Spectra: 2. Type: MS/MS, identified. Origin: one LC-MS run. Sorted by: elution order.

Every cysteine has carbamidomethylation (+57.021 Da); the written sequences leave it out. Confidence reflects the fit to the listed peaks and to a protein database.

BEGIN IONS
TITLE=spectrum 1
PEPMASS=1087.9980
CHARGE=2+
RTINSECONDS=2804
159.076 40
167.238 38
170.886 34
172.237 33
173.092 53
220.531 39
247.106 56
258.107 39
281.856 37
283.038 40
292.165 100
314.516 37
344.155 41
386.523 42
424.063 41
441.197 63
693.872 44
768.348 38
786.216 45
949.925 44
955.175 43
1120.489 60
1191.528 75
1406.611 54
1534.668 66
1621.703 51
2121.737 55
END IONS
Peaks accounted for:
441.20  y4
1120.49  b11
1191.53  b12 +A
1406.61  b14 +SQ
1534.67  b15 +Q
1621.70  b16 +S
159.08  a2
344.16  int. SQQ
ID: GEYKPSGSADQASQQSLYTAS (fairly confident, 90%)

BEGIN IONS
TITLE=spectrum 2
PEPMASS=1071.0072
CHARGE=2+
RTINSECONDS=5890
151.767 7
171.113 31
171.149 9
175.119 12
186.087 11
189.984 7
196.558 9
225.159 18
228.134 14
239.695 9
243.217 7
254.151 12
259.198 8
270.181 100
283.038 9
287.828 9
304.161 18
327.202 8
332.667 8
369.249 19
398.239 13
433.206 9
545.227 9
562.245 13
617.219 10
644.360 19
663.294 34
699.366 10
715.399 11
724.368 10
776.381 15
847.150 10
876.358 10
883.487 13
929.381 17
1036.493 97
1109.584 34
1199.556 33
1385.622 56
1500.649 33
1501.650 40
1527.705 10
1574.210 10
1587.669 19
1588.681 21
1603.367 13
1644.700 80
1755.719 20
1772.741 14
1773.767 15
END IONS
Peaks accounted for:
175.12  y1 +R
304.16  y2 +E
433.21  y3 +E
562.25  y4 +E
663.29  y5 +T
776.38  y6 +L
1036.49  y8 +PY
1199.56  y9 +Y
1385.62  y11 +GE
1500.65  y12 +N(+0.98)
1587.67  y13 +S
1644.70  y14 +G
171.11  b2 +GL
270.18  b3 +V
369.25  b4 +V
1755.72  y15-NH3
186.09  int. QG
228.13  int. VQ
327.20  int. VVQ
1501.65  y12 isotope
1588.68  y13 isotope
ID: GLVVQGSN(+0.98)GEYPYLTEEER (confident, 99%)

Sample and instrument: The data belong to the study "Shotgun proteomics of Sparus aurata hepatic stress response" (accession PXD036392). Sample from Sparus aurata. Experimental condition: material: liver; trial: overcrowding; time: 54 days. The digesting enzyme was trypsin. What were the spectra measured on? Q Exactive.